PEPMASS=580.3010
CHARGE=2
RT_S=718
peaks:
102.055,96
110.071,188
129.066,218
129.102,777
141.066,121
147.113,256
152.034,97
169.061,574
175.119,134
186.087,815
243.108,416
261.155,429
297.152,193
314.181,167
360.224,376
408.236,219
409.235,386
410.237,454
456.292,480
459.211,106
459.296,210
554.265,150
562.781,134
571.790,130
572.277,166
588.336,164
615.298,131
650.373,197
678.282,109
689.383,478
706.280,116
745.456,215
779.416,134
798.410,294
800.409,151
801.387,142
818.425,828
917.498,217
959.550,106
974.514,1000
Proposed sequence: GQGVETEVVNK (prob. 0.99)
Matched intensity: 61%
Protein: Carbamoyl phosphate synthase large chain (carB, B2UPH5)
Position in protein: 975-985
Order taken from the database: G1-Q2
Interpreted peaks: 102.055 [imm E], 129.102 [y1-H2O], 147.113 [y1], 169.061 [b2-NH3], 186.087 [b2], 243.108 [b3], 261.155 [y2], 360.224 [y3], 459.211 [int(VETE)], 459.296 [y4], 571.790 [precursor-NH3++], 588.336 [y5], 689.383 [y6], 800.409 [y7-H2O], 818.425 [y7], 917.498 [y8], 974.514 [y9]

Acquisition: This one is from Akkermansia muciniphila ATCC BAA-835. Experimental condition: strain: MucT (ATCC BAA-835); material: cells; medium: basal medium; treatment: vehicle control; time: 21 h. Proteolysis was carried out with trypsin. The spectra come from Orbitrap Exploris 480, and fragmentation was by HCD.